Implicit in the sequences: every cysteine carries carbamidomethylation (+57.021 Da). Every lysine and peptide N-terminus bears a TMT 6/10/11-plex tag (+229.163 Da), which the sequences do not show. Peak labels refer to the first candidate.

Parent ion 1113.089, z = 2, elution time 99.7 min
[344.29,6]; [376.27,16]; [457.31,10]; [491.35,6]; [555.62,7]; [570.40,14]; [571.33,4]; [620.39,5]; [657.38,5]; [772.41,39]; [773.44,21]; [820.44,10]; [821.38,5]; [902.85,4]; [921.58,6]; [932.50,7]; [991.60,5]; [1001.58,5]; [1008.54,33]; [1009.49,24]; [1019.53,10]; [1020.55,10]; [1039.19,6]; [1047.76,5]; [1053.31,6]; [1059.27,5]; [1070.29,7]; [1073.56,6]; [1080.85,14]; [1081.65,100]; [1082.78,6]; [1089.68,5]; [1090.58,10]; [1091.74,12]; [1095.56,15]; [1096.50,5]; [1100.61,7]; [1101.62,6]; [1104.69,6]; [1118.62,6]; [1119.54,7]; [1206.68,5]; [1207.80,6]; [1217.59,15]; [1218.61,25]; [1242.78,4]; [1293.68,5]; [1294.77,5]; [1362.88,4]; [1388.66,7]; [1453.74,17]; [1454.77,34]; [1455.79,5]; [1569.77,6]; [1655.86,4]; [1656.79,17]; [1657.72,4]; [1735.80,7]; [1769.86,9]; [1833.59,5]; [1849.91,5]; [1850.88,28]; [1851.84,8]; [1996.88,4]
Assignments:
- b1, 344.29
- y1, 376.27
- b2, 457.31
- y2, 491.35
- b3, 570.40
- b3 isotope, 571.33
- y3, 620.39
- b4, 657.38
- b5, 772.41
- b5 isotope, 773.44
- y5, 820.44
- y5 isotope, 821.38
- y6, 921.58
- b6, 932.50
- b7-H2O, 1001.58
- y7, 1008.54
- y7 isotope, 1009.49
- b7, 1019.53
- y8-H2O, 1089.68
- y8-NH3 or a8, 1090.58
- b8-H2O, 1100.61
- b8, 1118.62
- y9, 1206.68
- b9, 1217.59
- y10, 1293.68
- y10 isotope, 1294.77
- b11-NH3, 1388.66
- y11, 1453.74
- y13, 1655.86
- b15, 1849.91
First choice: NLLSDCSVVSTSLEDK
Match probability: 99%
PTMs: only the fixed ones
Calculated monoisotopic mass: 2224.1663 Da
Explained intensity: 44%
Bond coverage: 14 of 15
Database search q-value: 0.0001
Protein match: Kinesin-like protein KIF20A (KIF20A, O95235)
Location: 38-53
Organism: Homo sapiens
Measured neutral mass: 2224.163 Da
Residues the ladder does not order: S12-L13

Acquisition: Sample source (organism): Homo sapiens. Sample details: fraction: 5. The digestion used trypsin. The mass spectrometer used was Orbitrap Fusion Lumos, with CID as the fragmentation method. Expect fragment mass errors of up to 0.5 m/z.